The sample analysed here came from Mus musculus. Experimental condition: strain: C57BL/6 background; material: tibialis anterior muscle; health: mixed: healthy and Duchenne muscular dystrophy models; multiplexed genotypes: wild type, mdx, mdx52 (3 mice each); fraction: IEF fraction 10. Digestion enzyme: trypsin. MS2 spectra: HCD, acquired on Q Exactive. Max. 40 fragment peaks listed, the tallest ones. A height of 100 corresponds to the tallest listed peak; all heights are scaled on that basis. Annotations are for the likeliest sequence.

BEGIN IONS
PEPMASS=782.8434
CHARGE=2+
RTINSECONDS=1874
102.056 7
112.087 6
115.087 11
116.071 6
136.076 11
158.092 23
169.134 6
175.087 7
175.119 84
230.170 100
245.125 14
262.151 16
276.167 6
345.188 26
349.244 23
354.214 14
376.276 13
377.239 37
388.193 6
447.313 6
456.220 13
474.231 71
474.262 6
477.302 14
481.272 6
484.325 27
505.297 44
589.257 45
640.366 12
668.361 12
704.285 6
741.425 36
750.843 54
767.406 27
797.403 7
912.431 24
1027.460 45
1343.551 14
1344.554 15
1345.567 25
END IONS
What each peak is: 175.119 -> y1 +R, 262.151 -> y2 +S, 377.239 -> b1 +(tmt)-F, 505.297 -> b2 +Q, 668.361 -> b3 +Y, 797.403 -> b4 +E, 912.431 -> b5 +D, 1027.460 -> b6 +D, 158.092 -> y1-NH3, 245.125 -> y2-NH3, 345.188 -> y3-CH4SO, 474.231 -> y4-CH4SO, 589.257 -> y5-CH4SO, 704.285 -> y6-CH4SO, 349.244 -> a1, 477.302 -> a2, 640.366 -> a3, 750.843 -> p-CH4SO++, 102.056 -> imm(E), 112.087 -> imm(R-NH3), 136.076 -> imm(Y), 230.170 -> intact tag
Match: (tmt)-FQYEDDEM(ox)SR - very high, 99%
Chemical formula: C63[13C]4H98N15[15N]O25S
Calculated monoisotopic mass: 1563.6714 Da
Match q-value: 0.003